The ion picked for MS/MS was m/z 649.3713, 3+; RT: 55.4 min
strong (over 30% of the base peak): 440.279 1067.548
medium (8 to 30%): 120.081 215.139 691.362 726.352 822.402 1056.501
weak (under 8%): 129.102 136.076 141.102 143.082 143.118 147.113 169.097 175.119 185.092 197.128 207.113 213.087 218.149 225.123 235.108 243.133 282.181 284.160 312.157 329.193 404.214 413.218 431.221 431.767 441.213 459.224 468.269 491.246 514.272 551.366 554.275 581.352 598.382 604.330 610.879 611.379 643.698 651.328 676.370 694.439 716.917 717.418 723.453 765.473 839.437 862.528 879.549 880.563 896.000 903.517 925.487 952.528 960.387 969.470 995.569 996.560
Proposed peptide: AATNRPDIIDPALLRPGR
Match probability: 0.50
Other candidates: AATNRPDILDPALLRPGR (0.50)
The sequence fits with Ile and with Leu.
Matched peaks (first sequence):
175.119,y1
329.193,y3
598.382,y5
879.549,y8
440.279,y8^2+
610.879,y11^2+
716.917,y13^2+
143.082,b2
514.272,b5
726.352,b7
839.437,b8
952.528,b9
1067.548,b10
468.269,y4-NH3
581.352,y5-NH3
694.439,y6-NH3
765.473,y7-NH3
862.528,y8-NH3
431.767,y8-NH3^2+
643.698,precursor-NH3^3+
141.102,int(PA-CO)
169.097,int(PA)
185.092,int(PD-CO)
213.087,int(PD)
282.181,int(PAL)
551.366,int(PALLR)
611.379,y11^2+ isotope
717.418,y13^2+ isotope

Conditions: The sample: organism: Metallosphaera javensis; material: whole cells; treatment: none (host monoculture). Cleavage enzyme: trypsin. Mass spectrometer Orbitrap Exploris 480, fragmentation HCD.